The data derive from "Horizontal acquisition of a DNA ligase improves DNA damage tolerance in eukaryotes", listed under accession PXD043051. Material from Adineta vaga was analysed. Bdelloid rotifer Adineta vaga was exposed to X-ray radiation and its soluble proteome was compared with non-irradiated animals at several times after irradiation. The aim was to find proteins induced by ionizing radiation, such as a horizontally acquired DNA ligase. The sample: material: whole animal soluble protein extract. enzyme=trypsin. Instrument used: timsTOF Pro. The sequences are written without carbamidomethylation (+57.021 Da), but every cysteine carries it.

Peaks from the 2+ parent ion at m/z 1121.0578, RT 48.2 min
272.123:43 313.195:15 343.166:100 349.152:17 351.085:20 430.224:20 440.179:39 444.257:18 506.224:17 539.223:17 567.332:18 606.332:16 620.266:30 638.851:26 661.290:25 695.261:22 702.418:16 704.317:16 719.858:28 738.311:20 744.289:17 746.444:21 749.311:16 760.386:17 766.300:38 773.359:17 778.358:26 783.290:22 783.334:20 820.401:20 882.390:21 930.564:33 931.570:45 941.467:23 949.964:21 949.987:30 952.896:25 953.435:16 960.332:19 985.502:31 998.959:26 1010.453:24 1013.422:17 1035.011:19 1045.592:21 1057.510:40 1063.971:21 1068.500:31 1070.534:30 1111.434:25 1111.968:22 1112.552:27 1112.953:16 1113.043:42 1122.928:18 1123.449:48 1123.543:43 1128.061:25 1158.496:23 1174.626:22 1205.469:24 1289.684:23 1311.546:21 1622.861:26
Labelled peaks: 930.56 y9, 1045.59 y10, 1174.63 y11, 949.99 y18(2+), 985.50 y19(2+), 272.12 b3, 343.17 b4, 506.22 b5, 620.27 b6, 783.33 b7, 882.39 b8, 953.44 b9, 1010.45 b10, 1311.55 b13, 941.47 y18-17(2+), 766.30 b7-17, 1112.55 precursor-17(2+), 349.15 internal AYN
Likeliest peptide: AAEAYNYVAGGEDGKGLVETVK
Assignment confidence: very high
Not ruled out: none
Modified residues: none; Calculated monoisotopic mass: 2240.0961 Da; Error: +2.2 ppm; Measured neutral mass: 2240.101 Da; Stretches of unproven order: A1-E3, G14-K22